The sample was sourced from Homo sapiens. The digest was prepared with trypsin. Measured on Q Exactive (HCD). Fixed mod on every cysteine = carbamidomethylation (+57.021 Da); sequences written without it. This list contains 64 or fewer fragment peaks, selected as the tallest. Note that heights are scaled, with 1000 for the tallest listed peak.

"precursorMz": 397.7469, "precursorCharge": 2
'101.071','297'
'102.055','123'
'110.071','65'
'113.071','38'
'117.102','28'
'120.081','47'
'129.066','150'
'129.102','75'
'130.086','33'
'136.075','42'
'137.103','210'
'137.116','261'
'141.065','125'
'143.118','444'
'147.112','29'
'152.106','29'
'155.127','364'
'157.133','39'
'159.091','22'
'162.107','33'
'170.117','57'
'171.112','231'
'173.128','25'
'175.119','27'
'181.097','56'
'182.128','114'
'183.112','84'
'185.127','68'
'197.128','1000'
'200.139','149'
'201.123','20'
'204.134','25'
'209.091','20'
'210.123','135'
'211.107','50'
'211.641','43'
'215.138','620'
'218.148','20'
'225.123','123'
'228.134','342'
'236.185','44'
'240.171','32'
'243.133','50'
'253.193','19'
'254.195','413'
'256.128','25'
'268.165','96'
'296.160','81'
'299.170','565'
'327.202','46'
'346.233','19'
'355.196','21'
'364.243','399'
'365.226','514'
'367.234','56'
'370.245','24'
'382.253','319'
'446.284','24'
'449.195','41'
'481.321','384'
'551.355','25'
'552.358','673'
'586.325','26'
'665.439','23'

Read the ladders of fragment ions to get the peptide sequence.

The neutral mass of the precursor (m/z 397.7469, 2+) is 793.479 Da.

From the C-terminus, the y series, with water plus one proton (19.018) as its origin:
y1 155.127: +136.109 = K(+8.01)
y2 254.195: +99.068 = V
y3 382.253: +128.058 = Q
y4 481.321: +99.068 = V
y5 552.358: +71.037 = A
y6 665.439: +113.081 = L/I
Remaining mass between the last y ion and MH+: 129.05 = E

matched_peptide = ELAVQVK[+8.0142]; calculated_mass = 793.479 Da. The masses do not tell L from I, so that choice is not read from the ladders.

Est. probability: 0.99
Peak annotations:
Imm-Q 101.071
a1 102.055
y1-H2O 137.116
y1 155.127
a2 215.138
b2-H2O 225.123
y2-H2O 236.185
b2 243.133
y2 254.195
b3-H2O 296.160
internal AVQ 299.170
internal VQV 327.202
y3-H2O 364.243
y3-NH3 365.226
y3 382.253
y4 481.321
y5 552.358
y6 665.439